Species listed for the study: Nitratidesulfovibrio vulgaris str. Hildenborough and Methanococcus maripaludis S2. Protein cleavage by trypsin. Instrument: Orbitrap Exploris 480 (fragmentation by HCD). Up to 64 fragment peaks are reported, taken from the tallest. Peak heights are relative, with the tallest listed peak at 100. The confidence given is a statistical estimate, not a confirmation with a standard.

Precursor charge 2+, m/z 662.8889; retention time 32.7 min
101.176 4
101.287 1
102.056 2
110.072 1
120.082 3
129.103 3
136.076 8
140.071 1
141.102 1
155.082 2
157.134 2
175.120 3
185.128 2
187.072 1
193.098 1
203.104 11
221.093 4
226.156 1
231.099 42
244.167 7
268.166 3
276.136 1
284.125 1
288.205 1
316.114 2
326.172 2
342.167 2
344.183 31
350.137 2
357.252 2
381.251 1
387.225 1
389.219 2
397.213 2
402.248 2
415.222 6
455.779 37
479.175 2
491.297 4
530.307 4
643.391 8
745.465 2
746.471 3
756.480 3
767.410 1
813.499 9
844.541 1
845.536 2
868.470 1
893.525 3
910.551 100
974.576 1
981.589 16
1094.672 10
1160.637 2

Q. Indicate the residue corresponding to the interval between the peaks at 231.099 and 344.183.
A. A residue mass of 113.084, that of leucine or isoleucine (L/I), matches the observed gap of 113.084.

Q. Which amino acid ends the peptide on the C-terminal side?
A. Arginine [R].

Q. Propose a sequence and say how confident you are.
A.
- TELAPGLLQNLR [near certain]

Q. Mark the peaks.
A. E immonium = 102.06, internal PG = 155.08, internal LA-CO = 157.13, y1 = 175.12, internal LA = 185.13, a2 = 203.10, b2 = 231.10, internal PGL = 268.17, y2 = 288.21, b3-H2O = 326.17, b3 = 344.18, internal PGLL = 381.25, a4 = 387.23, b4-H2O = 397.21, y3 = 402.25, b4 = 415.22, y8^2 = 455.78, y9^2 = 491.30, y4 = 530.31, y5 = 643.39, y6 = 756.48, y7 = 813.50, y8-NH3 = 893.53, y8 = 910.55, y9 = 981.59, y10 = 1094.67

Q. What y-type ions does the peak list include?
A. y1, y2, y3, y4, y5, y6, y7, y8, y9 and y10.

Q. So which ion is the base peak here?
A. Peak m/z 910.551 -> y8: the last 8 residues (PGLLQNLR), charge 1+.

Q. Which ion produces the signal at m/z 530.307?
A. m/z 530.307: y4, the last 4 residues (QNLR), charge 1+.

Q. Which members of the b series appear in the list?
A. b2, b3 and b4.